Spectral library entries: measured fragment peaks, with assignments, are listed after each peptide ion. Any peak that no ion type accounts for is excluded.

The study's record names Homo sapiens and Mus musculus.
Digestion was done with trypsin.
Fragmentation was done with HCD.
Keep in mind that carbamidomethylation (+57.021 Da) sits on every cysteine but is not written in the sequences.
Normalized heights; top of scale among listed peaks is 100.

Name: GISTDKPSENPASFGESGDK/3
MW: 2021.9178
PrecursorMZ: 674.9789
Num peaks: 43
120.0809 6 imm(F)
129.1021 28 y1-H2O
141.1026 7 int PA-CO
143.1177 100 a2
147.1128 6 y1
169.0976 7 int PA
171.1128 23 b2
244.1289 10 y2-H2O
258.1449 4 b3
262.1383 3 y2
286.1036 3 int STD-H2O
304.1148 3 int STD
319.1618 5 y3
341.1807 3 b4-H2O
406.1934 13 y4
432.2073 3 int STDK
474.2183 3 b5
488.7222 8 y10-H2O^2
497.7253 24 y10^2
535.2400 4 y5
592.2574 26 y6
669.3040 3 parent-NH3^3
711.3089 5 y14^2
739.3244 26 y7
775.3610 4 y15^2
808.3544 4 y8-H2O
824.3564 3 y16-NH3^2
826.3576 80 y8
832.8790 4 y16^2
883.4026 7 y17^2
897.3972 22 y9
915.4346 10 b9
917.9052 5 y18-H2O^2
918.4020 8 y18-NH3^2
926.9122 33 y18^2
976.4368 5 y10-H2O
994.4471 39 y10
1011.4762 4 b10-H2O
1012.4721 5 b10-H2O M+1
1029.4828 45 b10
1108.4949 5 y11
1404.6006 4 y14-NH3
1421.6177 22 y14
Probability: 0.99

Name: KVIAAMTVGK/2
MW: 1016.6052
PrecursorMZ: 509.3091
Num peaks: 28
129.1021 100 y1-H2O
130.0863 4 y1-NH3
147.1126 7 y1
185.1287 2 int IA
186.1236 5 y2-H2O
200.1759 3 a2
204.1339 17 y2
210.1604 4 b2-H2O
211.1435 5 b2-NH3
228.1695 7 b2
256.1659 2 int IAA
303.2028 8 y3
313.2588 3 a3
323.2439 3 b3-H2O
341.2557 3 b3
375.1696 2 int AAMT
404.2516 7 y4
412.2916 1 b4
500.7955 6 parent-NH3^2
535.2896 7 y5
606.3284 12 y6
677.3634 26 y7
697.4064 3 b7-H2O
715.4167 4 b7
772.4427 3 y8-H2O
790.4482 65 y8
814.4869 3 b8
889.5188 23 y9
Probability: 0.99

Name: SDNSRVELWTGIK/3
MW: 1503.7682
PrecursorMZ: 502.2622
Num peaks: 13
129.1020 68 y1-H2O
130.0861 52 y1-NH3
147.1127 100 y1
159.0919 25 imm(W)
175.0711 30 a2
203.0656 25 b2
260.1966 31 y2
317.2179 19 y3
418.2637 19 y4
594.8402 15 y10^2
651.8606 69 y11^2
709.3759 37 y12^2
788.3521 16 b7
Probability: 0.99